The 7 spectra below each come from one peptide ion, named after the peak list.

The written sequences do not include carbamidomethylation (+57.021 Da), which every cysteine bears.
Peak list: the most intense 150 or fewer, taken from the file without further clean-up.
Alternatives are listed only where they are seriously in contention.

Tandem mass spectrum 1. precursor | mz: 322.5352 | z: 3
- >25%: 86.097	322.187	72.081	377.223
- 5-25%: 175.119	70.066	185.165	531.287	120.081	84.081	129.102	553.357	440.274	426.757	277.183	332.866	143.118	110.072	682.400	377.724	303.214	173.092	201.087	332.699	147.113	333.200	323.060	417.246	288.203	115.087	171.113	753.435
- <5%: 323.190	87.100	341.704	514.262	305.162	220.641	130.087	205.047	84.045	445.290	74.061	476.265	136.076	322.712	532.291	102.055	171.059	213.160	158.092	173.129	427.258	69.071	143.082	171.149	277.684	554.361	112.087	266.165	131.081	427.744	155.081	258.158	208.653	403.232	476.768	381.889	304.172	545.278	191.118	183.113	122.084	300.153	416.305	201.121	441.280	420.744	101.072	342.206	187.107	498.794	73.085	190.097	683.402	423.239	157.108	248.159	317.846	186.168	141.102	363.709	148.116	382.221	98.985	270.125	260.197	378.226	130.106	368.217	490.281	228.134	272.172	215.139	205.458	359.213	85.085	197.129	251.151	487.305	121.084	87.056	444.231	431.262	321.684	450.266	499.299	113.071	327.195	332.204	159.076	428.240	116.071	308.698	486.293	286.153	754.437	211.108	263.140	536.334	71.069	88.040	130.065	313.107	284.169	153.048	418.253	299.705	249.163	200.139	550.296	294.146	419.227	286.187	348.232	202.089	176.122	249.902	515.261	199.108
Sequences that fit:
#1 LVAELHKR, secure
Calculated mass: 964.5818 Da | Protein's organism: Homo sapiens | Stretches of unproven order: none
Peak labels: 175.119 y(1); 303.214 y(2); 440.274 y(3); 220.641 y(3)^2+; 553.357 y(4); 277.183 y(4)^2+; 682.400 y(5); 341.704 y(5)^2+; 753.435 y(6); 377.223 y(6)^2+; 426.757 y(7)^2+; 213.160 b(2); 157.108 y(1)-H2O; 158.092 y(1)-NH3; 286.187 y(2)-NH3; 536.334 y(4)-NH3; 332.699 y(5)-H2O^2+; 368.217 y(6)-H2O^2+; 185.165 a(2); 143.118 int VA-CO; 171.113 int VA; 173.092 int AE-CO; 201.087 int AE; 251.151 int LH; 72.081 V immonium; 84.045 E-H2O immonium; 84.081 K-NH3 immonium; 86.097 L/I immonium; 102.055 E immonium; 110.072 H immonium; 112.087 R-NH3 immonium; 73.085 V immonium iso1; 85.085 K-NH3 immonium iso1; 87.100 L/I immonium iso1; 176.122 y(1) iso1; 186.168 a(2) iso1; 202.089 int AE iso1; 277.684 y(4)^2+ iso1; 342.206 y(5)^2+ iso1; 377.724 y(6)^2+ iso1; 378.226 y(6)^2+ iso2; 427.258 y(7)^2+ iso1; 441.280 y(3) iso1; 554.361 y(4) iso1; 683.402 y(5) iso1; 754.437 y(6) iso1

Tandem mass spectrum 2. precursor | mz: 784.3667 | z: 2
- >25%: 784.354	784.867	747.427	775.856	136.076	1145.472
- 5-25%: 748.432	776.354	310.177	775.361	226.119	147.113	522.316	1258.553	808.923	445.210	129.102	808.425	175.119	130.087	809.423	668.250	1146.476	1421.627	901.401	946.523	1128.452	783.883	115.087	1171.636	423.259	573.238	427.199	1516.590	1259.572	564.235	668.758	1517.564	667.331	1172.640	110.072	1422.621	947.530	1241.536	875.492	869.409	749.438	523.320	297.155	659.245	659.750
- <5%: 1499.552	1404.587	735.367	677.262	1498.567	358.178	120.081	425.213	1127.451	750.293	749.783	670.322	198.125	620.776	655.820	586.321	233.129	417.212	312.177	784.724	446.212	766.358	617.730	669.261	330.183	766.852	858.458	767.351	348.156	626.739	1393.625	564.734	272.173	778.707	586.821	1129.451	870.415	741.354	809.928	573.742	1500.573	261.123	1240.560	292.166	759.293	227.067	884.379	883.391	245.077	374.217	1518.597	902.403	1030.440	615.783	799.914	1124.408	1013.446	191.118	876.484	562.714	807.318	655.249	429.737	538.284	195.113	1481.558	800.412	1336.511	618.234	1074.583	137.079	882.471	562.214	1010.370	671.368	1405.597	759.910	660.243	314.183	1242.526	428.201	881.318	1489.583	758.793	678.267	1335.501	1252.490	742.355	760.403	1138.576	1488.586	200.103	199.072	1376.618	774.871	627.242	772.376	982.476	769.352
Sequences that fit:
#1 QEGDRLSDEDLYK, secure
Calculated mass: 1566.7162 Da | Protein's organism: Homo sapiens | Stretches of unproven order: Q1-E2, G3-D4, L6-D8
Peak labels: 147.113 y(1); 310.177 y(2); 423.259 y(3); 538.284 y(4); 667.331 y(5); 982.476 y(8); 1138.576 y(9); 655.820 y(11)^2+; 901.401 b(8); 1030.440 b(9); 1145.472 b(10); 573.238 b(10)^2+; 1258.553 b(11); 1421.627 b(12); 129.102 y(1)-H2O; 130.087 y(1)-NH3; 292.166 y(2)-H2O; 769.352 b(7)-NH3; 883.391 b(8)-H2O; 884.379 b(8)-NH3; 1127.451 b(10)-H2O; 1128.452 b(10)-NH3; 564.235 b(10)-H2O^2+; 1240.560 b(11)-H2O; 1241.536 b(11)-NH3; 620.776 b(11)-H2O^2+; 1404.587 b(12)-NH3; 1393.625 a(12); 775.361 parent-H2O^2+; 775.856 parent-NH3^2+; 227.067 int DE-H2O; 245.077 int DE; 136.076 Y immonium; 137.079 Y immonium iso1; 564.734 b(10)-H2O^2+ iso1; 573.742 b(10)^2+ iso1; 776.354 parent-NH3^2+ iso1; 902.403 b(8) iso1; 1129.451 b(10)-NH3 iso1; 1146.476 b(10) iso1; 1405.597 b(12)-NH3 iso1; 1422.621 b(12) iso1

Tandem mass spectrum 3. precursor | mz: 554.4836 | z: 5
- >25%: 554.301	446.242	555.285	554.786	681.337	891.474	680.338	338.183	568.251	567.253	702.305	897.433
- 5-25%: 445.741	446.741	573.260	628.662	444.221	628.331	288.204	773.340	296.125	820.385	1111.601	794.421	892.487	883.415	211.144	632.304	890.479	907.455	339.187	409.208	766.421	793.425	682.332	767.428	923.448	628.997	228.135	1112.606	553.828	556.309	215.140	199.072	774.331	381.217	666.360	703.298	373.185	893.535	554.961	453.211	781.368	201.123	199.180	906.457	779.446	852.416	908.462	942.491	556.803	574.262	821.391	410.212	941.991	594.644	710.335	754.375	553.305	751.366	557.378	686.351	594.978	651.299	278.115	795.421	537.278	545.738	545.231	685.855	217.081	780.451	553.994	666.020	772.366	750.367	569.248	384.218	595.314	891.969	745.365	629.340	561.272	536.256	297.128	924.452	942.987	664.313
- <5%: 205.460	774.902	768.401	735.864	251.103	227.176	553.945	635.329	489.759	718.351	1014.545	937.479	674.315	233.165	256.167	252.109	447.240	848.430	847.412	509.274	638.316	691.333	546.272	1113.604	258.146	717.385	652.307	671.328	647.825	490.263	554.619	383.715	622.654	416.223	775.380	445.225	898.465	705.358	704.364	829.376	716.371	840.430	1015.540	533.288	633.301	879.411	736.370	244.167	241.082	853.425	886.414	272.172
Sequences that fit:
#1 RSEAEEAITSFNGHKPPGSSEPITVK, probable
Calculated mass: 2767.3777 Da | Protein's organism: Homo sapiens | Stretches of unproven order: R1-E3, S10-N12, G13-K15, P17-K26
Peak labels: 1014.545 y(10); 1111.601 y(11); 556.309 y(11)^2+; 717.385 y(14)^2+; 891.474 y(17)^2+; 594.644 y(17)^3+; 941.991 y(18)^2+; 628.331 y(18)^3+; 666.020 y(19)^3+; 373.185 b(3); 444.221 b(4); 573.260 b(5); 702.305 b(6); 773.340 b(7); 886.414 b(8); 820.385 b(15)-H2O^2+; 416.223 a(4); 674.315 a(6); 445.225 b(4) iso1; 574.262 b(5) iso1; 594.978 y(17)^3+ iso1; 595.314 y(17)^3+ iso2; 628.662 y(18)^3+ iso1; 628.997 y(18)^3+ iso2; 666.360 y(19)^3+ iso1; 891.969 y(17)^2+ iso1; 942.491 y(18)^2+ iso1; 942.987 y(18)^2+ iso2; 1015.540 y(10) iso1; 1112.606 y(11) iso1; 1113.604 y(11) iso2

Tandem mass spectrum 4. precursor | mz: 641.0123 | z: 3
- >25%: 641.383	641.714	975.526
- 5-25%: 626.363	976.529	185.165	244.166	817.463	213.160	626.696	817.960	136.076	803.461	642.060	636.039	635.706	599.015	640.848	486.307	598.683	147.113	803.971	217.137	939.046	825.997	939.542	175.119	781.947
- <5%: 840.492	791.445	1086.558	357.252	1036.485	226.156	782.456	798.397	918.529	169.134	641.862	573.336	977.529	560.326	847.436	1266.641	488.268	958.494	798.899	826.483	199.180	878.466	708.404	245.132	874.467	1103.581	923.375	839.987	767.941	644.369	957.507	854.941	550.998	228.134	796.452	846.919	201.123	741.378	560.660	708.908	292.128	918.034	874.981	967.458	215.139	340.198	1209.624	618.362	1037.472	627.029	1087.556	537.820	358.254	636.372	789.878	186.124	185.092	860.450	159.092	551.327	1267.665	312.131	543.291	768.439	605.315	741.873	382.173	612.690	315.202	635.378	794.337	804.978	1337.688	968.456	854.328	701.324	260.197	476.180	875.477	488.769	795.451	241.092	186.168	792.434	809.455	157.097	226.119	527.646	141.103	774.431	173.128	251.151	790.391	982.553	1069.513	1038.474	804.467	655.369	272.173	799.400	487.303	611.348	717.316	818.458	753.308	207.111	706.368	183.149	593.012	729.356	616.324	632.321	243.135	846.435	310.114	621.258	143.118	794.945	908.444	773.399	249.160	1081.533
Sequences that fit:
#1 VLINGSAYQPSFASPNKK, secure
Calculated mass: 1920.0105 Da | Protein's organism: Homo sapiens | Stretches of unproven order: V1-L2, G5-S6, P15-K17
Peak labels: 147.113 y(1); 486.307 y(4); 573.336 y(5); 644.369 y(6); 791.445 y(7); 878.466 y(8); 975.526 y(9); 488.268 y(9)^2+; 1103.581 y(10); 1266.641 y(11); 1337.688 y(12); 741.378 y(14)^2+; 798.397 y(15)^2+; 854.941 y(16)^2+; 213.160 b(2); 655.369 b(7); 626.363 y(6)-H2O; 860.450 y(8)-H2O; 957.507 y(9)-H2O; 958.494 y(9)-NH3; 1086.558 y(10)-NH3; 543.291 y(10)-H2O^2+; 789.878 y(15)-NH3^2+; 846.435 y(16)-NH3^2+; 185.165 a(2); 157.097 int PS-CO; 185.092 int PS; 226.119 int QP; 228.134 int IN; 292.128 int YQ; 340.198 int PNK; 136.076 Y immonium; 186.168 a(2) iso1; 488.769 y(9)^2+ iso1; 741.873 y(14)^2+ iso1; 798.899 y(15)^2+ iso1; 799.400 y(15)^2+ iso2; 976.529 y(9) iso1; 977.529 y(9) iso2; 1087.556 y(10)-NH3 iso1

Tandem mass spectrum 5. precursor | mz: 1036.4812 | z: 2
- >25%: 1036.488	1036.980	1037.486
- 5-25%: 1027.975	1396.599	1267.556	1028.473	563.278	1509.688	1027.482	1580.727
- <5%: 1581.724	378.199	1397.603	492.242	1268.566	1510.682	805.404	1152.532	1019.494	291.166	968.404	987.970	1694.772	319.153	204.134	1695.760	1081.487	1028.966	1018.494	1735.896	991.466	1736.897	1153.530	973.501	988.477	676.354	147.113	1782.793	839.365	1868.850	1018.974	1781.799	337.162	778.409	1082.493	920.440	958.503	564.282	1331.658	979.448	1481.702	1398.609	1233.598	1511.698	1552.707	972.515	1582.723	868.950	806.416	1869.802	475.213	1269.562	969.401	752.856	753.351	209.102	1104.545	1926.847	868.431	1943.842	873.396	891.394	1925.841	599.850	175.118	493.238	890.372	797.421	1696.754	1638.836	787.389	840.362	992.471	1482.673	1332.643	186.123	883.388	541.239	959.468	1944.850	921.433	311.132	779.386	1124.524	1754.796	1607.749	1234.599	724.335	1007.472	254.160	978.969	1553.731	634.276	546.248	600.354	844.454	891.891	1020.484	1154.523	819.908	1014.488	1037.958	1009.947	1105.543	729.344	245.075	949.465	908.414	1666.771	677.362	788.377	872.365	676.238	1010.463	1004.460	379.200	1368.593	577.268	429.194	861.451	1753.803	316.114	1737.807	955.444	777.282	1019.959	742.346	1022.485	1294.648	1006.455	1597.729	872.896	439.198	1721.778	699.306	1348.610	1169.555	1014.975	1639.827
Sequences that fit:
#1 [-17.0265]-QAQQERDELADEIANSSGK, secure
Calculated mass: 2070.9454 Da | Protein's organism: Homo sapiens | Stretches of unproven order: Q1-Q3
Peak labels: 147.113 y(1); 204.134 y(2); 291.166 y(3); 378.199 y(4); 492.242 y(5); 563.278 y(6); 676.354 y(7); 805.404 y(8); 920.440 y(9); 991.466 y(10); 1104.545 y(11); 1233.598 y(12); 1348.610 y(13); 752.856 y(14)^2+; 311.132 b(3); 439.198 b(4); 724.335 b(6); 839.365 b(7); 968.404 b(8); 1081.487 b(9); 541.239 b(9)^2+; 1152.532 b(10); 1267.556 b(11); 634.276 b(11)^2+; 1396.599 b(12); 1509.688 b(13); 1580.727 b(14); 1694.772 b(15); 1781.799 b(16); 891.394 b(16)^2+; 1868.850 b(17); 1925.841 b(18); 186.123 y(2)-H2O; 475.213 y(5)-NH3; 546.248 y(6)-NH3; 787.389 y(8)-H2O; 788.377 y(8)-NH3; 872.896 y(16)-NH3^2+; 1368.593 a(12); 1666.771 a(15); 1753.803 a(16); 1027.482 parent-H2O^2+; 1027.975 parent-NH3^2+; 245.075 int DE; 316.114 int ADE; 379.200 y(4) iso1; 564.282 y(6) iso1; 677.362 y(7) iso1; 753.351 y(14)^2+ iso1; 840.362 b(7) iso1; 873.396 y(16)-NH3^2+ iso1; 891.891 b(16)^2+ iso1; 969.401 b(8) iso1; 992.471 y(10) iso1; 1028.473 parent-NH3^2+ iso1; 1082.493 b(9) iso1; 1105.543 y(11) iso1; 1153.530 b(10) iso1; 1234.599 y(12) iso1; 1268.566 b(11) iso1; 1269.562 b(11) iso2; 1397.603 b(12) iso1; 1398.609 b(12) iso2; 1510.682 b(13) iso1; 1511.698 b(13) iso2; 1581.724 b(14) iso1; 1582.723 b(14) iso2; 1754.796 a(16) iso1; 1782.793 b(16) iso1; 1926.847 b(18) iso1

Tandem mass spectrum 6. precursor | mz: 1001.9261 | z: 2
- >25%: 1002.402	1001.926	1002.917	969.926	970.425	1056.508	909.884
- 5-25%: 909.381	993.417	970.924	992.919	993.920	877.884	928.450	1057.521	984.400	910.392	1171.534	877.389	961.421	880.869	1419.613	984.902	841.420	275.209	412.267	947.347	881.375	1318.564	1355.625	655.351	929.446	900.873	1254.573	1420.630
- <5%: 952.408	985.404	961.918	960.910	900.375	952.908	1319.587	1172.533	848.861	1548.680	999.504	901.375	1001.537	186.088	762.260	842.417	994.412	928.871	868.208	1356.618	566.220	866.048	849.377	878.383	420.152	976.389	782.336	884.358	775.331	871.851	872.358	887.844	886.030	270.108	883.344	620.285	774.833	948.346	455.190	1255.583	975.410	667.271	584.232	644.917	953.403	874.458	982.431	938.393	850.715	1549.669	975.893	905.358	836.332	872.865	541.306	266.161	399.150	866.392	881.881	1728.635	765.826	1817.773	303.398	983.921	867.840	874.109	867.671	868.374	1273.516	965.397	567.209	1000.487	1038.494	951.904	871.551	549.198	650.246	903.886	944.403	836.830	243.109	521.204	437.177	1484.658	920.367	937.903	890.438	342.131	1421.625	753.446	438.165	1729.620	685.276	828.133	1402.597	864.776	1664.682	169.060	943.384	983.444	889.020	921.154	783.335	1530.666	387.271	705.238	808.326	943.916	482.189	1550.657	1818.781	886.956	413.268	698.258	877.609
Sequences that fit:
#1 GQGPDETM[+15.9949]DGASGENEHKK, secure
Calculated mass: 2001.8334 Da | Protein's organism: Homo sapiens | Stretches of unproven order: G1-Q2, P4-D5, G13-E14
Peak labels: 275.209 y(2); 412.267 y(3); 541.306 y(4); 655.351 y(5); 841.420 y(7); 928.450 y(8); 999.504 y(9); 1056.508 y(10); 1171.534 y(11); 1318.564 y(12); 1419.613 y(13); 1548.680 y(14); 774.833 y(14)^2+; 880.869 y(16)^2+; 1817.773 y(17); 909.381 y(17)^2+; 186.088 b(2); 243.109 b(3); 455.190 b(5); 584.232 b(6); 685.276 b(7); 947.347 b(9); 1728.635 b(17); 928.871 b(18)^2+; 1038.494 y(10)-H2O; 1254.573 y(12)-CH4SO; 1355.625 y(13)-CH4SO; 1402.597 y(13)-NH3; 1484.658 y(14)-CH4SO; 1530.666 y(14)-H2O; 765.826 y(14)-H2O^2+; 877.389 y(17)-CH4SO^2+; 900.375 y(17)-H2O^2+; 169.060 b(2)-NH3; 437.177 b(5)-H2O; 438.165 b(5)-NH3; 566.220 b(6)-H2O; 567.209 b(6)-NH3; 667.271 b(7)-H2O; 883.344 b(9)-CH4SO; 920.367 b(18)-NH3^2+; 969.926 parent-CH4SO^2+; 992.919 parent-H2O^2+; 1001.926 parent^2+; 266.161 int HK; 270.108 int GPD; 342.131 int PDE; 399.150 int GPDE; 705.238 int PDETM[+15.9949]D; 413.268 y(3) iso1; 775.331 y(14)^2+ iso1; 842.417 y(7) iso1; 877.884 y(17)-CH4SO^2+ iso1; 878.383 y(17)-CH4SO^2+ iso2; 881.375 y(16)^2+ iso1; 881.881 y(16)^2+ iso2; 900.873 y(17)-H2O^2+ iso1; 901.375 y(17)-H2O^2+ iso2; 909.884 y(17)^2+ iso1; 910.392 y(17)^2+ iso2; 929.446 y(8) iso1; 948.346 b(9) iso1; 970.425 parent-CH4SO^2+ iso1; 970.924 parent-CH4SO^2+ iso2; 993.417 parent-H2O^2+ iso1; 993.920 parent-H2O^2+ iso2; 994.412 parent-H2O^2+ iso3; 1057.521 y(10) iso1; 1172.533 y(11) iso1; 1255.583 y(12)-CH4SO iso1; 1356.618 y(13)-CH4SO iso1; 1818.781 y(17) iso1

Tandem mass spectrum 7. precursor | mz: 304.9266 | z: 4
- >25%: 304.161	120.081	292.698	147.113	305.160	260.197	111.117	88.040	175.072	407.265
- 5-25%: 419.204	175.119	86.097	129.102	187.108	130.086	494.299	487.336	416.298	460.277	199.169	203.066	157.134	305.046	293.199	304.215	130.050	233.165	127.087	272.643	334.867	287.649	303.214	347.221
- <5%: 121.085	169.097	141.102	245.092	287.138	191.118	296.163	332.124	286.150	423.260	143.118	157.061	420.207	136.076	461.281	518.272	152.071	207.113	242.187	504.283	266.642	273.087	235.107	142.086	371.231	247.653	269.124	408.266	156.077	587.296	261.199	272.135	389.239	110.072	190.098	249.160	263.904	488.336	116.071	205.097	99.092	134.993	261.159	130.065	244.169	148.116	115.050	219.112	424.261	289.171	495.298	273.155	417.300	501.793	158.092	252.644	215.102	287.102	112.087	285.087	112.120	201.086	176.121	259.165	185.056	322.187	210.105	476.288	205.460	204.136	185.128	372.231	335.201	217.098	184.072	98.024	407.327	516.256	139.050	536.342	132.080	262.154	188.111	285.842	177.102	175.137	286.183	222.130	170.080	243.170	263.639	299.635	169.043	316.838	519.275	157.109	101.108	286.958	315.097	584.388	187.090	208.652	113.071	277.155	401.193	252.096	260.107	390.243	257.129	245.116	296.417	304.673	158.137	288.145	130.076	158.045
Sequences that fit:
#1 DVFRDPALKR, secure
Calculated mass: 1215.6724 Da | Protein's organism: Homo sapiens | Stretches of unproven order: D1-V2
Peak labels: 175.119 y(1); 303.214 y(2); 416.298 y(3); 208.652 y(3)^2+; 487.336 y(4); 244.169 y(4)^2+; 584.388 y(5); 292.698 y(5)^2+; 285.842 y(7)^3+; 501.793 y(8)^2+; 334.867 y(8)^3+; 215.102 b(2); 518.272 b(4); 401.193 b(7)^2+; 157.109 y(1)-H2O; 158.092 y(1)-NH3; 88.040 a(1); 187.108 a(2); 419.204 int FRD; 516.256 int FRDP; 86.097 L/I immonium; 101.108 K immonium; 112.087 R-NH3 immonium; 120.081 F immonium; 121.085 F immonium iso1; 176.121 y(1) iso1; 188.111 a(2) iso1; 293.199 y(5)^2+ iso1; 335.201 y(8)^3+ iso1; 417.300 y(3) iso1; 420.207 int FRD iso1; 488.336 y(4) iso1; 519.275 b(4) iso1

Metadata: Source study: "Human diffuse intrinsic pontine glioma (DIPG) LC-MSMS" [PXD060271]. Species sampled: Homo sapiens. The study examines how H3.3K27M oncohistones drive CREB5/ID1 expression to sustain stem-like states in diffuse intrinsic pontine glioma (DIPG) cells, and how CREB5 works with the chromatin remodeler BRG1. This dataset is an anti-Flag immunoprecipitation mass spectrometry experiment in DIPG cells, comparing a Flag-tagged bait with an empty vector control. Recorded for this sample: material: cells; extract: anti-Flag immunoprecipitation. Peptides were generated by digestion with trypsin. Peptides were fragmented with HCD and the spectra were recorded on Q Exactive HF.